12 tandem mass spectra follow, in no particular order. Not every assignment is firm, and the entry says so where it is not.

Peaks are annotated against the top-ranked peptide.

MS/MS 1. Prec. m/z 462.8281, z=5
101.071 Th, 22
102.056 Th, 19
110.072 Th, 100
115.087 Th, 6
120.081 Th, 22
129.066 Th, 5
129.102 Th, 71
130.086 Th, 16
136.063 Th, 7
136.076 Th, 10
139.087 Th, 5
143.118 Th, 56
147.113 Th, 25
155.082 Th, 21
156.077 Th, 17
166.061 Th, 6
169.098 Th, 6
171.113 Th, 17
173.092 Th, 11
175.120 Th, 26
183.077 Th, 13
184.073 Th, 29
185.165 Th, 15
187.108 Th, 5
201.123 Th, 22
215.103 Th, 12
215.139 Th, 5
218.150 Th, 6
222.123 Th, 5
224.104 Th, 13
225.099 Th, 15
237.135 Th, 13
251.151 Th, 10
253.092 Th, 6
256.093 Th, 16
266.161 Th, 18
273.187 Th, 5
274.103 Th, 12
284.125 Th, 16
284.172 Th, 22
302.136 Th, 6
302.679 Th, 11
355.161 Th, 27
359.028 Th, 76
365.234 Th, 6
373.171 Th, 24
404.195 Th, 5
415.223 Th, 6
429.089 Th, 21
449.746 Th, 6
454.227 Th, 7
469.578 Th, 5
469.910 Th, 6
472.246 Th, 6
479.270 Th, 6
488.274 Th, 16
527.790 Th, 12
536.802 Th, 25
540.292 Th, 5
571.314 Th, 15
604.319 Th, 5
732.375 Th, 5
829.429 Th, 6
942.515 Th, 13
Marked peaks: 147.113 is y1 | 284.172 is y2 | 488.274 is y8++ | 536.802 is y9++ | 215.103 is b2 | 302.136 is b3 | 373.171 is b4 | 472.246 is b5 | 129.102 is y1-H2O | 130.086 is y1-NH3 | 266.161 is y2-H2O | 604.319 is y5-NH3 | 732.375 is y6-H2O | 479.270 is y8-H2O++ | 527.790 is y9-H2O++ | 571.314 is y10-H3PO4++ | 284.125 is b3-H2O | 355.161 is b4-H2O | 454.227 is b5-H2O | 187.108 is a2 | 256.093 is internal DSA-H2O | 274.103 is internal DSA | 415.223 is internal LEAT | 101.071 is imm(Q) | 102.056 is imm(E) | 110.072 is imm(H)
ID: VDSAVQGLEATS(+79.97)PPKESHIHK, probability 0.80; VDSAVQGLEATSPPKES(+79.97)HIHK, probability 0.05
The doubt is over which residue is modified.

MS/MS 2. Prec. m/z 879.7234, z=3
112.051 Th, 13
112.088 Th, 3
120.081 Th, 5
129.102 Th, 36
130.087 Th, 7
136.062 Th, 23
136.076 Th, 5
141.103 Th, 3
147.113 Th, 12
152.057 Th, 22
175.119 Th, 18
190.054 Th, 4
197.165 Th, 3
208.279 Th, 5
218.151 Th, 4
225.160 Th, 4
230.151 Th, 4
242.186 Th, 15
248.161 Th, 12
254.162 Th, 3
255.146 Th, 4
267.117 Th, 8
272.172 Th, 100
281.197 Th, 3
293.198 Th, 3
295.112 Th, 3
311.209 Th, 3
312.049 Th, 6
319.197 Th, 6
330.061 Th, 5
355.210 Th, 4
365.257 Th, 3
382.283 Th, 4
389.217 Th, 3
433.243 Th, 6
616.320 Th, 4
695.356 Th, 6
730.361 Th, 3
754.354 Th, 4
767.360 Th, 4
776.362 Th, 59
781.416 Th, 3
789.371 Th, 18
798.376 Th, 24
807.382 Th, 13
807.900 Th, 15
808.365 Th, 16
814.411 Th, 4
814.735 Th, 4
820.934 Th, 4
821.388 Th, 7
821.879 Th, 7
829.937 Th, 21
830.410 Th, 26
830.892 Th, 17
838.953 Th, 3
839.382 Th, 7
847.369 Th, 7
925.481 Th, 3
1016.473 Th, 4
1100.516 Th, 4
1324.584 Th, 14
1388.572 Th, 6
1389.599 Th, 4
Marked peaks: 147.113 is y1 | 248.161 is y2 | 319.197 is y3 | 433.243 is y4 | 242.186 is b2 | 129.102 is y1-H2O | 130.087 is y1-NH3 | 230.151 is y2-H2O | 616.320 is y6-NH3 | 830.410 is y16-H3PO4++ | 1016.473 is y20-H3PO4++ | 225.160 is b2-NH3 | 311.209 is b3-H3PO4 | 112.088 is imm(R-NH3)
ID: KLS(+79.97)VSGNNEQARDS(+79.97)GAETSINATK, probability 0.30; KLS(+79.97)VSGNNEQARDSGAET(+79.97)SINATK, probability 0.20; KLS(+79.97)VSGNNEQARDSGAETS(+79.97)INATK, probability 0.20; KLSVSGNNEQARDSGAET(+79.97)S(+79.97)INATK, probability 0.10
The doubt is over which residue is modified.

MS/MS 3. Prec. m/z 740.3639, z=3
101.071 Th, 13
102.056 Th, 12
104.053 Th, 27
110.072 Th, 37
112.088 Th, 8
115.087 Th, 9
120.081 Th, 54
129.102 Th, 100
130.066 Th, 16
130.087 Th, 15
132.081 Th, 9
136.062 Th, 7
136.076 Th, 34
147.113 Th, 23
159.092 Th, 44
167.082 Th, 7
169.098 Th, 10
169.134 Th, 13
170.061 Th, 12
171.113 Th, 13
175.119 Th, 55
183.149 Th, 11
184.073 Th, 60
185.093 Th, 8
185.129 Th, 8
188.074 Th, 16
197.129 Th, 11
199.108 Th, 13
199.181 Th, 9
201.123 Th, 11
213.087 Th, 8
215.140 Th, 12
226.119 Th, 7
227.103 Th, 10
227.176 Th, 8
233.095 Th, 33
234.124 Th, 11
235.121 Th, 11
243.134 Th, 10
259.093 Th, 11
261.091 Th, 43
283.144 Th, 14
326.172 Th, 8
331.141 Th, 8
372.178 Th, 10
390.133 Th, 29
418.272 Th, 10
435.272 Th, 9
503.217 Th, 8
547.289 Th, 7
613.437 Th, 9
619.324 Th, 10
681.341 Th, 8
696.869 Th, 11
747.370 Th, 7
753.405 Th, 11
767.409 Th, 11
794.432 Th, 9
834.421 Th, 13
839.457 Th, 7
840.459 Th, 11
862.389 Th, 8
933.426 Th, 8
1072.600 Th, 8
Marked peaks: 147.113 is y1 | 418.272 is y4 | 767.409 is y7 | 261.091 is b2 | 390.133 is b3 | 503.217 is b4 | 129.102 is y1-H2O | 130.087 is y1-NH3 | 201.123 is y4-NH3++ | 696.869 is y13-H3PO4++ | 753.405 is y14-H3PO4++ | 233.095 is a2 | 372.178 is internal EEL | 102.056 is imm(E) | 104.053 is imm(M) | 110.072 is imm(H) | 112.088 is imm(R-NH3)
ID: MEELLLAISRES(+79.97)PHDASLK, probability 0.80; MEELLLAIS(+79.97)RESPHDASLK, probability 0.10
The doubt is over which residue is modified.

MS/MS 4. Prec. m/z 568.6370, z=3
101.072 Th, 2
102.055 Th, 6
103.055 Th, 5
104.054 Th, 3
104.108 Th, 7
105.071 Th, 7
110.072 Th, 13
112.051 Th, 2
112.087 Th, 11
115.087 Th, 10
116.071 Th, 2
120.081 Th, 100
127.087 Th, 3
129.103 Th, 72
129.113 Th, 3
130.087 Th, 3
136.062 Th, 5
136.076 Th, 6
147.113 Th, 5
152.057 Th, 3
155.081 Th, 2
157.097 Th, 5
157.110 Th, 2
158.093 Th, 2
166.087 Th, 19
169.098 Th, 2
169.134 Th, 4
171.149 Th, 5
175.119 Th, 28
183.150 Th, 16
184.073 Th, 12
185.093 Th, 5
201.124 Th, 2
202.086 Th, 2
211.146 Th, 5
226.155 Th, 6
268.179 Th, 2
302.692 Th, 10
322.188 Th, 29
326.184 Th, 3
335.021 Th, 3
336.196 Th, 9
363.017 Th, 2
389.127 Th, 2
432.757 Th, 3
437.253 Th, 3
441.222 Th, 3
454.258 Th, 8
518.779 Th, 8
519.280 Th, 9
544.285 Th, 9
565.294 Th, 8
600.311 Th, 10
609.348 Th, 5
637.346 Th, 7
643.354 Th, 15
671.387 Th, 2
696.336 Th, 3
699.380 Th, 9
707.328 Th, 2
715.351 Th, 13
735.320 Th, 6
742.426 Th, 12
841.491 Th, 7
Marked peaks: 175.119 is y1 | 544.285 is y5 | 643.354 is y6 | 742.426 is y7 | 841.491 is y8 | 735.320 is b6 | 157.110 is y1-H2O | 158.093 is y1-NH3 | 326.184 is y3-NH3 | 441.222 is b4-H3PO4 | 637.346 is b6-H3PO4 | 432.757 is b8-H3PO4++ | 707.328 is a6 | 112.087 is imm(R-NH3) | 129.113 is imm(R)
ID: TNRS(+79.97)PVKVVVNSPAR, probability 0.85; T(+79.97)NRSPVKVVVNSPAR, probability 0.15
The doubt is over which residue is modified.
Calculated monoisotopic mass: 1702.8880 Da | Mass error: +0.7 ppm

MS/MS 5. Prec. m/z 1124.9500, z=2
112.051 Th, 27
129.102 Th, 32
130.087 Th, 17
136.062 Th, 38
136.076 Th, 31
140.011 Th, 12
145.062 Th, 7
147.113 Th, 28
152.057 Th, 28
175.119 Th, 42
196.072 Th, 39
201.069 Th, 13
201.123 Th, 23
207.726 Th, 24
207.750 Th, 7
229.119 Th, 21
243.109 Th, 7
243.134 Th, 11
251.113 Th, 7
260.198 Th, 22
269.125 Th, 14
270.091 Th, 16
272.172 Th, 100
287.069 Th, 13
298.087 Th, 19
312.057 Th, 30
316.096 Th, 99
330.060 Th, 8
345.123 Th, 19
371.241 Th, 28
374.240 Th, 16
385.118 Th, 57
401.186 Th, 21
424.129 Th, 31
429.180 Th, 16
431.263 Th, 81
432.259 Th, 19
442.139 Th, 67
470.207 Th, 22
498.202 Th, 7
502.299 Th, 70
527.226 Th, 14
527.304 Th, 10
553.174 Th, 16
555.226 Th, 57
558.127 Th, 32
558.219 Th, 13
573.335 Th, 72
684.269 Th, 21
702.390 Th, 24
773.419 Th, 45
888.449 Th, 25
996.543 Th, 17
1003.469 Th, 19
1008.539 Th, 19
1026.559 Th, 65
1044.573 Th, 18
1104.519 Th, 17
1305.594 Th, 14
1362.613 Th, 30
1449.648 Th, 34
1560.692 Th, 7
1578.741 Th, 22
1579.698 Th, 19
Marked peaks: 147.113 is y1 | 260.198 is y2 | 374.240 is y3 | 431.263 is y4 | 502.299 is y5 | 573.335 is y6 | 773.419 is y8 | 888.449 is y9 | 1003.469 is y10 | 1104.519 is y11 | 1305.594 is y13 | 1362.613 is y14 | 1449.648 is y15 | 145.062 is b2 | 312.057 is b3 | 558.127 is b5 | 129.102 is y1-H2O | 130.087 is y1-NH3 | 1560.692 is y16-H2O | 345.123 is b4-H3PO4 | 243.109 is internal AGN
ID: GSS(+79.97)MDIESGSNTDDAEAAGNLK, probability 0.80; GS(+79.97)SMDIESGSNTDDAEAAGNLK, probability 0.20
The doubt is over which residue is modified.

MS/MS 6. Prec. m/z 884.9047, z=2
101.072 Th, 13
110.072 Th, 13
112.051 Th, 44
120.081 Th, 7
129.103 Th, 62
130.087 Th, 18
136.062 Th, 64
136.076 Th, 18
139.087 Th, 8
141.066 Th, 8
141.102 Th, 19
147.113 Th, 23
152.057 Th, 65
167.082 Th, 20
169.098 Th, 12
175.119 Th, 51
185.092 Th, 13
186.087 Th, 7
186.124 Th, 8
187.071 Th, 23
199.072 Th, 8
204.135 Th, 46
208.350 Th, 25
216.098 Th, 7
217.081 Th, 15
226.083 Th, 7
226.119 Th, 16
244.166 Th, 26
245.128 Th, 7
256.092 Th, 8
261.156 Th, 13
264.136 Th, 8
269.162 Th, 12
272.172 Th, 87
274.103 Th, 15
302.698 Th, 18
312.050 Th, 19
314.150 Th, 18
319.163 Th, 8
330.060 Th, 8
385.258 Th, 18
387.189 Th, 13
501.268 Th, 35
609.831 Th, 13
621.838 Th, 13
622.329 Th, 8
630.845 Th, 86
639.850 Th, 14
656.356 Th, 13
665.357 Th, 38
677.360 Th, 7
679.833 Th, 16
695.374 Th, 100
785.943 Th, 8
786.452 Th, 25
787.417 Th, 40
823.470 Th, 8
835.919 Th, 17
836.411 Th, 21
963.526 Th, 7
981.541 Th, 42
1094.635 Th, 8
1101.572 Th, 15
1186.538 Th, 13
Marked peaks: 147.113 is y1 | 204.135 is y2 | 319.163 is y3 | 187.071 is b2 | 274.103 is b3 | 129.103 is y1-H2O | 130.087 is y1-NH3 | 186.124 is y2-H2O | 501.268 is y5-H3PO4 | 695.374 is y7-H3PO4 | 823.470 is y8-H3PO4 | 981.541 is y10-H3PO4 | 1094.635 is y11-H3PO4 | 256.092 is b3-H2O | 835.919 is p-H3PO4++ | 387.189 is internal SELG
ID: ADSSSELGTKPPS(+79.97)LDGK, probability 0.98
Calculated monoisotopic mass: 1767.7928 Da | Mass error: +1.2 ppm

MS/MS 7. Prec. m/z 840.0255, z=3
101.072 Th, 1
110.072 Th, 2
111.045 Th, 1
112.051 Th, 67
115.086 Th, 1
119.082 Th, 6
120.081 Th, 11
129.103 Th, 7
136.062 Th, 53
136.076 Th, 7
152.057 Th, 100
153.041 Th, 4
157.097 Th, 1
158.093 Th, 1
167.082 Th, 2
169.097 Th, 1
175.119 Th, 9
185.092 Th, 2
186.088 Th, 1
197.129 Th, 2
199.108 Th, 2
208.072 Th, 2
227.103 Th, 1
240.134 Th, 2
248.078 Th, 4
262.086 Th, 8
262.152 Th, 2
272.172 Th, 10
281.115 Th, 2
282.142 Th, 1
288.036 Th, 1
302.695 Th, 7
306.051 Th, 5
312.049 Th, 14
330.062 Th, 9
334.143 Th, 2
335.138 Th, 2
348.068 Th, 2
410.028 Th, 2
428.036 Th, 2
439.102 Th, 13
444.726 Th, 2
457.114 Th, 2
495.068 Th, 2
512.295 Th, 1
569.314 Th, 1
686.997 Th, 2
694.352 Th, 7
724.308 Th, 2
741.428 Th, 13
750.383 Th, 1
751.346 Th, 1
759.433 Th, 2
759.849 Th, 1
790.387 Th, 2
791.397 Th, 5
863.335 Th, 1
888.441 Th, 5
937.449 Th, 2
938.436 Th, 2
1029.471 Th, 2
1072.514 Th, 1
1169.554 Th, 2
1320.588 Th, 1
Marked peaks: 175.119 is y1 | 272.172 is y2 | 791.397 is y7 | 888.441 is y8 | 444.726 is y8++ | 1072.514 is y10 | 186.088 is b2 | 158.093 is a2
ID: ANTSLDM(+15.99)ASSTS(+79.97)PSPSPESTTTPR, probability 0.35; ANTSLDM(+15.99)ASSTSPS(+79.97)PSPESTTTPR, probability 0.30; ANTSLDM(+15.99)ASSTSPSPS(+79.97)PESTTTPR, probability 0.05; ANTSLDM(+15.99)ASST(+79.97)SPSPSPESTTTPR, probability 0.05
The doubt is over which residue is modified.

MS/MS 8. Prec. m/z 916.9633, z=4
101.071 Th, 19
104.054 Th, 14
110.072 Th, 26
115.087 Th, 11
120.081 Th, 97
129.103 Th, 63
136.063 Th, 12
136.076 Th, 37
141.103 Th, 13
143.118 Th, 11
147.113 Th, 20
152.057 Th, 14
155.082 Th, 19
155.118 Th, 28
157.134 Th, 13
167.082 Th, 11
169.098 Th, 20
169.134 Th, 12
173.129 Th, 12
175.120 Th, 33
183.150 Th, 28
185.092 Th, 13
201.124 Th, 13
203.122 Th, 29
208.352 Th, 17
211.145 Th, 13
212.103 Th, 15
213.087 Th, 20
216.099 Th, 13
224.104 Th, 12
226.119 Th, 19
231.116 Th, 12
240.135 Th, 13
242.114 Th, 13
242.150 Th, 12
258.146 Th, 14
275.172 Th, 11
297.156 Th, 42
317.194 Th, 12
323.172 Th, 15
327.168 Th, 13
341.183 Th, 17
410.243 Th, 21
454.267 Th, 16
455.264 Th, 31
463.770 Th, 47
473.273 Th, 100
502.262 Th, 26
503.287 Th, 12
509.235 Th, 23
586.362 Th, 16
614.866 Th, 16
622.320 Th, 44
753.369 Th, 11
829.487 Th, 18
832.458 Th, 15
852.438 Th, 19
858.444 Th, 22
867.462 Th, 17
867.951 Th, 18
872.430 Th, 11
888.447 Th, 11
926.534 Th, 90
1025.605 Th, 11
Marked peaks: 147.113 is y1 | 275.172 is y2 | 473.273 is y4 | 586.362 is y5 | 829.487 is y8 | 926.534 is y9 | 463.770 is y9++ | 1025.605 is y10 | 231.116 is b2 | 852.438 is b8 | 129.103 is y1-H2O | 258.146 is y2-NH3 | 455.264 is y4-H2O | 203.122 is a2 | 224.104 is internal PGS-H2O | 242.114 is internal PGS | 297.156 is internal PAQ | 327.168 is internal PTQ | 341.183 is internal VPGS | 410.243 is internal PAQI | 454.267 is internal PGSVL | 509.235 is internal PDPAQ | 622.320 is internal PDPAQI | 101.071 is imm(Q) | 104.054 is imm(M)
ID: VMPDPAQIPLPESS(+79.97)PSKDEELSLVVPGSVLPTQK, probability 0.55; VMPDPAQIPLPES(+79.97)SPSKDEELSLVVPGSVLPTQK, probability 0.15; VMPDPAQIPLPESSPSKDEELS(+79.97)LVVPGSVLPTQK, probability 0.10; VMPDPAQIPLPESSPS(+79.97)KDEELSLVVPGSVLPTQK, probability 0.10
The doubt is over which residue is modified.

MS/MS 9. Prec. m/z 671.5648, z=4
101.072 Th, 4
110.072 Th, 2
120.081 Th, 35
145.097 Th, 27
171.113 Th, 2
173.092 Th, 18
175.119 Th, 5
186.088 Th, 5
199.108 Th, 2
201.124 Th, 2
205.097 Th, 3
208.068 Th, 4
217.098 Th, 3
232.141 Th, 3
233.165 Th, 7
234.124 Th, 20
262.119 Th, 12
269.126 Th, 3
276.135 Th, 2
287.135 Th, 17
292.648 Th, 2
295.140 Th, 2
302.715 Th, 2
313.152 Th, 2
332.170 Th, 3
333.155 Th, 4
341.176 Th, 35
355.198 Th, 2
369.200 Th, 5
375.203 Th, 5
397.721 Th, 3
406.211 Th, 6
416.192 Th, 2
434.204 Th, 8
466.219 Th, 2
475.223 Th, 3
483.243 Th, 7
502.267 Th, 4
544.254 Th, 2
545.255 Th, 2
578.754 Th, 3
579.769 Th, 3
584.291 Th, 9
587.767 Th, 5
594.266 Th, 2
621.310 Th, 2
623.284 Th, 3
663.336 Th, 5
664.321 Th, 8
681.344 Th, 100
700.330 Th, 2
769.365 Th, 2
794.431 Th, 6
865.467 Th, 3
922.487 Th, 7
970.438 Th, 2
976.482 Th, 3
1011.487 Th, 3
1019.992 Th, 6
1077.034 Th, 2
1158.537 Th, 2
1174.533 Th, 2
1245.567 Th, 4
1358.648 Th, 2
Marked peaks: 175.119 is y1 | 232.141 is y2 | 369.200 is y3 | 483.243 is y4 | 584.291 is y5 | 292.648 is y5++ | 681.344 is y6 | 341.176 is y6++ | 794.431 is y7 | 397.721 is y7++ | 865.467 is y8 | 922.487 is y9 | 173.092 is b2 | 287.135 is b3 | 434.204 is b4 | 466.219 is y4-NH3 | 663.336 is y6-H2O | 664.321 is y6-NH3 | 332.170 is y6-H2O++ | 976.482 is y20-H3PO4++ | 1019.992 is y21-H3PO4++ | 269.126 is b3-H2O | 416.192 is b4-H2O | 145.097 is a2 | 406.211 is a4 | 171.113 is internal PT-CO | 186.088 is internal AN | 199.108 is internal PT | 201.124 is internal LS | 205.097 is internal GF | 234.124 is internal NF-CO | 262.119 is internal NF | 276.135 is internal FGA | 295.140 is internal PTN-H2O | 313.152 is internal PTN | 333.155 is internal ANF | 375.203 is internal NFL | 101.072 is imm(Q) | 110.072 is imm(H) | 120.081 is imm(F)
ID: TANFLSGSSRPQS(+79.97)SGGFGAIPTNHGR, probability 0.30; TANFLSGSSRPQSS(+79.97)GGFGAIPTNHGR, probability 0.25; TANFLSGS(+79.97)SRPQSSGGFGAIPTNHGR, probability 0.20; TANFLSGSS(+79.97)RPQSSGGFGAIPTNHGR, probability 0.20
The doubt is over which residue is modified.

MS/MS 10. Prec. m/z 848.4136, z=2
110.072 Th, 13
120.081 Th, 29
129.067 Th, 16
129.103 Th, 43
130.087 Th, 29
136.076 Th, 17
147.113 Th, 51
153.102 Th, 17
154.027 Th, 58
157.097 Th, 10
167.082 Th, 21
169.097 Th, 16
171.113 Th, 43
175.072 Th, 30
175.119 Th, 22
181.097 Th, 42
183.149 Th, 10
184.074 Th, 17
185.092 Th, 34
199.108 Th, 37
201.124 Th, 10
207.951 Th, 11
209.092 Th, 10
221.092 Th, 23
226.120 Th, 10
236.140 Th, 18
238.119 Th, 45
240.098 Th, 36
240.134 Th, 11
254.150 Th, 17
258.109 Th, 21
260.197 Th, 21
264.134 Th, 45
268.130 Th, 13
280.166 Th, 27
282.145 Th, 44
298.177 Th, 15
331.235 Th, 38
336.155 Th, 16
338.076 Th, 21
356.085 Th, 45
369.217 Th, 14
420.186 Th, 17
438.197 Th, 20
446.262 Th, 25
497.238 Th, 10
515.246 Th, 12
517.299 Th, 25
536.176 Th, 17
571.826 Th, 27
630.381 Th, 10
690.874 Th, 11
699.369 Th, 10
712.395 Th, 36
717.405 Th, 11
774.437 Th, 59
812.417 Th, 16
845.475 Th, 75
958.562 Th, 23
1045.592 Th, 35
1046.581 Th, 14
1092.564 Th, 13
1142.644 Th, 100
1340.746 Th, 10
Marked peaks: 147.113 is y1 | 260.197 is y2 | 331.235 is y3 | 446.262 is y4 | 517.299 is y5 | 630.381 is y6 | 774.437 is y8 | 845.475 is y9 | 958.562 is y10 | 1045.592 is y11 | 1142.644 is y12 | 571.826 is y12++ | 1340.746 is y14 | 175.072 is b2 | 356.085 is b3 | 129.103 is y1-H2O | 130.087 is y1-NH3 | 712.395 is y15-H3PO4++ | 258.109 is b3-H3PO4 | 338.076 is b3-H2O | 536.176 is b5-H2O | 129.067 is internal AG | 157.097 is internal PS-CO | 167.082 is internal PS-H2O | 171.113 is internal PT-CO | 181.097 is internal PT-H2O | 185.092 is internal PS | 199.108 is internal PT | 201.124 is internal SI | 280.166 is internal PSI-H2O | 298.177 is internal PSI | 369.217 is internal PSIA
ID: SST(+79.97)PTPSIAGSLADALK, probability 0.98
Calculated monoisotopic mass: 1694.8128 Da | Mass error: -0.1 ppm

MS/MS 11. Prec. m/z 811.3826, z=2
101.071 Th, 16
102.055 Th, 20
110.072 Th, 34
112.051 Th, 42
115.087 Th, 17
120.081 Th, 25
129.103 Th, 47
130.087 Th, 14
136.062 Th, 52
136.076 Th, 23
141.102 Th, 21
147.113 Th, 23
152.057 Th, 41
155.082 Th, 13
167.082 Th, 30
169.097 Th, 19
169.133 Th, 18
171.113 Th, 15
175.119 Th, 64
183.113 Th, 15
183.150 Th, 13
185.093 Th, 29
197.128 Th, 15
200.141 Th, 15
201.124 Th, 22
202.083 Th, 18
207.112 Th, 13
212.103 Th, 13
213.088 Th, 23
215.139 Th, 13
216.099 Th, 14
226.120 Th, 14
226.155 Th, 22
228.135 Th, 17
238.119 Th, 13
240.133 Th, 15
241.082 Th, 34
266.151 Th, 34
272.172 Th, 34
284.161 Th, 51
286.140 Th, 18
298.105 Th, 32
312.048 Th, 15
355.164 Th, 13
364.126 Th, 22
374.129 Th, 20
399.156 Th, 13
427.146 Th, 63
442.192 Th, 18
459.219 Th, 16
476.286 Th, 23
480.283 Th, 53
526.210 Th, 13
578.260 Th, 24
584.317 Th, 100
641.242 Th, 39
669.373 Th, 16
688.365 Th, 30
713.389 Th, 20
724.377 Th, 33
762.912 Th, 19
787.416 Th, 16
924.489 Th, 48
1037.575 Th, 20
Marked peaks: 175.119 is y1 | 584.317 is y5 | 202.083 is b2 | 374.129 is b4 | 724.377 is y7-H3PO4 | 459.219 is y8-H2O++ | 924.489 is y9-H3PO4 | 1037.575 is y10-H3PO4 | 101.071 is imm(Q)
ID: NSDGLISIAS(+79.97)PPQSR, probability 0.85; NSDGLIS(+79.97)IASPPQSR, probability 0.10
The doubt is over which residue is modified.
Calculated monoisotopic mass: 1620.7509 Da | Mass error: -0.1 ppm

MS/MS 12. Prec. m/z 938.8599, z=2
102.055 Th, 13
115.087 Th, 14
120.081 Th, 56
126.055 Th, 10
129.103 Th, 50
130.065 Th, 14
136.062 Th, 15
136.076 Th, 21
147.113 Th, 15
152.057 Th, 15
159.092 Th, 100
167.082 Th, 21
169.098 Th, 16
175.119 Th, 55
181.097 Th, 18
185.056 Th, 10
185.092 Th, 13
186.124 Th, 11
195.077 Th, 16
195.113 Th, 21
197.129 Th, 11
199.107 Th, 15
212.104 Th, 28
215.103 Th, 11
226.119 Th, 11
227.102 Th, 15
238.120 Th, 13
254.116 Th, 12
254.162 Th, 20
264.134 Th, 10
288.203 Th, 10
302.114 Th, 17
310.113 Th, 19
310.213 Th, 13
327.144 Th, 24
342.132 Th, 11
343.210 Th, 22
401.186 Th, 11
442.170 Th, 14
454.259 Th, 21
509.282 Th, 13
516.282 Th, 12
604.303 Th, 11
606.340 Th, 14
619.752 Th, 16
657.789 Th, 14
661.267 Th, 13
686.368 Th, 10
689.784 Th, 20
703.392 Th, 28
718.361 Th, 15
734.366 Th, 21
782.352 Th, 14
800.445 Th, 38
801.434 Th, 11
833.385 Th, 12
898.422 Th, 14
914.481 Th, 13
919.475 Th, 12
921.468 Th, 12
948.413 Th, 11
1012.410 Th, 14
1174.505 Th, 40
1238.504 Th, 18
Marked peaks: 175.119 is y1 | 288.203 is y2 | 782.352 is y6 | 1012.410 is y8 | 1238.504 is y10 | 619.752 is y10++ | 215.103 is b2 | 401.186 is b3 | 833.385 is y7-CH4SO | 948.413 is y8-CH4SO | 1174.505 is y10-CH4SO | 661.267 is y11-H3PO4++ | 689.784 is y12-H3PO4++ | 342.132 is internal PED | 102.055 is imm(E) | 159.092 is imm(W)
ID: VDWGT(+79.97)PEDDSM(+15.99)EMLR, probability 0.60; VDWGT(+79.97)PEDDSMEM(+15.99)LR, probability 0.40
The doubt is over which residue is modified.

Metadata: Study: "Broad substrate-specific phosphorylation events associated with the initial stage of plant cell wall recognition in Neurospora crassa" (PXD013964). Derived from Neurospora crassa. enzyme=trypsin. Data acquired on Q Exactive.